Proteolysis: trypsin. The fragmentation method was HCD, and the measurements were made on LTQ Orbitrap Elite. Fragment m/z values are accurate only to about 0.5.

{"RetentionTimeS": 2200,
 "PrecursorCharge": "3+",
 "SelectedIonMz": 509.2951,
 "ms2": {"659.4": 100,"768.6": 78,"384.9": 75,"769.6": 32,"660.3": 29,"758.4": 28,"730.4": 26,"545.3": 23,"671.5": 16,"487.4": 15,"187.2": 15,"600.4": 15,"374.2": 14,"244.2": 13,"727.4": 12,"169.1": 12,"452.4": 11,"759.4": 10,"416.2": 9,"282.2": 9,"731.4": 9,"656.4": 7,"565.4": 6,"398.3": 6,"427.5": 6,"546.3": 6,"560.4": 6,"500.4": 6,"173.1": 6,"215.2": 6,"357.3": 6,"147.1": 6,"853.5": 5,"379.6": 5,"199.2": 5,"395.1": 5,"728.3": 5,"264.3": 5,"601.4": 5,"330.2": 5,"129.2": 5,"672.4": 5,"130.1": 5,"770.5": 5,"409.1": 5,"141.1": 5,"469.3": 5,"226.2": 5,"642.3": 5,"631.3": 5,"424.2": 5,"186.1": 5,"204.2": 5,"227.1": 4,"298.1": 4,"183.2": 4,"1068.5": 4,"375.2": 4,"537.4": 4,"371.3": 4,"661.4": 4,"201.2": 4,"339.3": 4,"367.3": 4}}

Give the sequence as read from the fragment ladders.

Converting the precursor at m/z 509.2951 (3+) to neutral mass gives 1524.863 Da.

y ions in order from the C-terminus, measured from water plus a proton (19.018):
y1 147.1: +128.1 = K/Q
y2 204.2: +57.1 = G
y4 374.2: +170.0 = a gap that fits A + V, or G + L/I (order open)
y5 487.4: +113.2 = L/I
y6 600.4: +113.0 = L/I
y7 671.5: +71.1 = A
y8 768.6: +97.1 = P
Whole peptide (MH+) minus the last y ion: 757.3 = an unassigned stretch

For the b series, read from the N-terminus and start from a proton (1.007):
b ion 416.2: +415.2 = an unassigned stretch
b ion 545.3: +129.1 = E
b ion 659.4: +114.1 = N
b ion 758.4: +99.0 = V

That gives {415.2}ENVPALL{170.0}G(K/Q); these steps do not settle the rest. L stands for leucine or isoleucine, which have the same mass.

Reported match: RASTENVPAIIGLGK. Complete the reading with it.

RAST weighs 415.218, for the gap of 415.2.
GL weighs 170.106, for the gap of 170.0.
Total: 1524.862 Da calculated, 1524.863 Da from the precursor.

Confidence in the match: confident, 99%
Assignments:
mz,ion
147.1,y1
186.1,y2-H2O
187.2,y2-NH3
204.2,y2
244.2,y5++
330.2,b6++
357.3,y4-NH3
374.2,y4
375.2,y4 M+1
384.9,y8++
398.3,b4-H2O
416.2,b4
469.3,y5-H2O
487.4,y5
545.3,b5
546.3,b5 M+1
600.4,y6
601.4,y6 M+1
631.3,a6
642.3,b6-NH3
659.4,b6
660.3,b6 M+1
671.5,y7
672.4,y7 M+1
730.4,a7
758.4,b7
759.4,b7 M+1
768.6,y8
769.6,y8 M+1